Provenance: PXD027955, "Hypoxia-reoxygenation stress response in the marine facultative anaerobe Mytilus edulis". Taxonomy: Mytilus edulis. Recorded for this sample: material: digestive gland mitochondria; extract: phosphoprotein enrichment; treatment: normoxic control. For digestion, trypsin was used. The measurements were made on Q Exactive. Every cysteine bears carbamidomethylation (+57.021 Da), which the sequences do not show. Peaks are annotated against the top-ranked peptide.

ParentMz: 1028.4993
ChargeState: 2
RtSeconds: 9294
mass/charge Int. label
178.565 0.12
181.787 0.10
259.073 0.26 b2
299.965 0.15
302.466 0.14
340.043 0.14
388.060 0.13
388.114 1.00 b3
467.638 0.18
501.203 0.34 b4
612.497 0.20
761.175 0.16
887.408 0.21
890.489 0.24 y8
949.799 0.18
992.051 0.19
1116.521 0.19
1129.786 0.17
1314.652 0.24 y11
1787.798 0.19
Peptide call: [Gln->pyro-Glu]-QM[Oxidation]ELLQNFYETTLDALK [0.90]
Modifications: cyclisation to pyroglutamate on the N-terminus and oxidation on M2; Chemical formula: C92H142N20O31S; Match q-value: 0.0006; Organism: Mytilus edulis; Order taken from the database: Q1-M2, L5-Q6, N7-Y9, E10-K17